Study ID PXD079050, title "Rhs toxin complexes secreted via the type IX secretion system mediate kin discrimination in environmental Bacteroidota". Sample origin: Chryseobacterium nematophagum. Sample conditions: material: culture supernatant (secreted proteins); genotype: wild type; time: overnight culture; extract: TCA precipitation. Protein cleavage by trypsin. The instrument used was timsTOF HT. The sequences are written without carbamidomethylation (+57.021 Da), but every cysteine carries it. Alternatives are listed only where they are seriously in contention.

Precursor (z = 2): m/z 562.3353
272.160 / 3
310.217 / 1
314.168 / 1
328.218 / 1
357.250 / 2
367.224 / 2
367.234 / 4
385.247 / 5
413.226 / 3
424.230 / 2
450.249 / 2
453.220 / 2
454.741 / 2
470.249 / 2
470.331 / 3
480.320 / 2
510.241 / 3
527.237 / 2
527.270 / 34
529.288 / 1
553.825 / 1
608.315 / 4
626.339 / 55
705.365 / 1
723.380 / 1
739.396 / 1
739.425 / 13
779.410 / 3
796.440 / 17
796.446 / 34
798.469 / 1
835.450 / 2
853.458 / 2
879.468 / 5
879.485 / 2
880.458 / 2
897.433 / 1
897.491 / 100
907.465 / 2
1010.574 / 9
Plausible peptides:
1. IITGIVGGTHR (99%)
Mods: none
Calculated monoisotopic mass: 1122.6509 Da
Bonds covered: 8 of 10
Neutral mass: 1122.656 Da
Residues the ladder does not order: T9-R11
Fragment ions: y3 = 413.226 | y4 = 470.249 | y5 = 527.270 | y6 = 626.339 | y7 = 739.425 | y8 = 796.440 | y9 = 897.491 | y10 = 1010.574 | b3 = 328.218 | b4 = 385.247 | y4-NH3 = 453.220 | y5-NH3 = 510.241 | y8-NH3 = 779.410 | y9-H2O = 879.485 | y9-NH3 = 880.458 | b3-H2O = 310.217 | b4-H2O = 367.234 | b5-H2O = 480.320 | a4 = 357.250 | parent-NH3²⁺ = 553.825 | internal-ITG = 272.160